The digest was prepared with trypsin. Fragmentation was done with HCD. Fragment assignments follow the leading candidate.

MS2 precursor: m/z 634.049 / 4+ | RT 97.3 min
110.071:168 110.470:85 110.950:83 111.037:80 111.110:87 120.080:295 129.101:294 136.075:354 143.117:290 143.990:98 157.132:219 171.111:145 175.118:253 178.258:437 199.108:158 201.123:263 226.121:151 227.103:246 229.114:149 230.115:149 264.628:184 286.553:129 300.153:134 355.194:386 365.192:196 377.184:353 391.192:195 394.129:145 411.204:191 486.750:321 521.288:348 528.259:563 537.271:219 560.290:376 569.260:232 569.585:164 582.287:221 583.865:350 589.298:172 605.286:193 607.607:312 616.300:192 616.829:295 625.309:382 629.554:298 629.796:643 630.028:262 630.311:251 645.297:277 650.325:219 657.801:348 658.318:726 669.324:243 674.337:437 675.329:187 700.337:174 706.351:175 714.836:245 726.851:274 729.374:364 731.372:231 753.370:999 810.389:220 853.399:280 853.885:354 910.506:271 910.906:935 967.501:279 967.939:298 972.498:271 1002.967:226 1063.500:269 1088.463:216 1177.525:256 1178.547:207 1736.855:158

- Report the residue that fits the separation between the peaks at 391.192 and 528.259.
  Spacing 137.067 -> histidine (H), residue mass 137.059.

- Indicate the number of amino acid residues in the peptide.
  Its length is 21 residues.

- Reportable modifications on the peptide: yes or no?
  The answer is no.

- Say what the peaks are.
  753.370 y6
910.906 y14^2
629.796 prec-NH3^4
528.259 y4
136.075 immonium Y
377.184 y6^2
657.801 y10^2
607.607 y14^3
629.554 prec-H2O^4
120.080 immonium F
853.399 y13^2
645.297 y15^3
726.851 b13-H2O^2
1063.500 y8
1177.525 y9
175.118 y1
569.260 y13^3
1002.967 y16^2
582.287 b6-H2O
810.389 b8-H2O
365.192 int(IHN)
391.192 y3
264.628 y4^2
110.071 immonium H
230.115 b2

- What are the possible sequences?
  QTGLEALDYDIHNYFPQHSER
Certainty: secure, 99%

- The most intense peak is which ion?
  The peak at m/z 753.370 is assigned to y6, which represents the last 6 residues (PQHSER), charge 1+.